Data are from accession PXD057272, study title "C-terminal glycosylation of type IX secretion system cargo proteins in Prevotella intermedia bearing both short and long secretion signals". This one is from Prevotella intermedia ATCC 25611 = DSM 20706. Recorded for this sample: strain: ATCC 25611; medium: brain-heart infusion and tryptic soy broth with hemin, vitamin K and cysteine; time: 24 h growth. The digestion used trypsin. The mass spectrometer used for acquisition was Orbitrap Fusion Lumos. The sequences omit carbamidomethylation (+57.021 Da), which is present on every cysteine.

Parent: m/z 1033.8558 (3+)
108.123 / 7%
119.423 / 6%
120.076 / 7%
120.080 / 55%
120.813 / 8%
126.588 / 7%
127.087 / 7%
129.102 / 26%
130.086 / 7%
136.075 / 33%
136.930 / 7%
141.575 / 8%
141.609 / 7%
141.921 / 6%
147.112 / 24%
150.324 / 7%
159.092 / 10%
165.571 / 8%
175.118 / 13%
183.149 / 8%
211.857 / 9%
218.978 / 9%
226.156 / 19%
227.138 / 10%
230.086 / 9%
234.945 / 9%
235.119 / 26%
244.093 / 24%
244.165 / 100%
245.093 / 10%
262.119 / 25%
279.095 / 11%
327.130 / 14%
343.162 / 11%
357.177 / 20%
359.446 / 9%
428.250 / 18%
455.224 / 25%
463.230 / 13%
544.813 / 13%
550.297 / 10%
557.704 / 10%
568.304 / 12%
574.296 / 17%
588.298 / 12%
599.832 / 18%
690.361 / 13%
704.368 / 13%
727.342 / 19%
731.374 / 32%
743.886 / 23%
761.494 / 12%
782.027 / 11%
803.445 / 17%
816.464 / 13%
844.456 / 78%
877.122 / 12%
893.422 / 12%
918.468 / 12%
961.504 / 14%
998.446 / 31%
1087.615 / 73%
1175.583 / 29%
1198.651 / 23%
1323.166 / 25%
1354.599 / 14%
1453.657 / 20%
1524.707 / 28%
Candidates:
* VN[Deamidated]GALPHIDAWYDAFNVQPNDKLYLPK (prob. 85%)
* other (prob. 15%)
Chemical formula: C145H211N35O41
Calculated monoisotopic mass: 3098.5502 Da
Error: -1.5 ppm
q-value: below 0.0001
Order not fixed by the main ion series: V1-A4, L5-H7, A10-W11, Y12-D13, F15-N16, V17-Q18, P19-D21, K22-L25
Explained peaks: 120.080 = imm. F, 129.102 = y1-18, 130.086 = y1-17, 136.075 = imm. Y, 147.112 = y1, 159.092 = imm. W, 226.156 = y2-18, 227.138 = y2-17, 235.119 = internal PH, 244.093 = internal N[Deamidated]GA, 244.165 = y2, 262.119 = internal FN, 279.095 = internal YD, 327.130 = internal PND, 343.162 = b4, 357.177 = internal N[Deamidated]GAL, 455.224 = internal PNDK, 463.230 = internal PHID, 588.298 = b11^2, 599.832 = y10-17^2, 690.361 = b7, 727.342 = b13^2, 731.374 = internal PNDKLY, 761.494 = y6, 803.445 = b8, 893.422 = b16^2, 918.468 = b9, 1087.615 = y9, 1175.583 = b11, 1198.651 = y10-17, 1453.657 = b13, 1524.707 = b14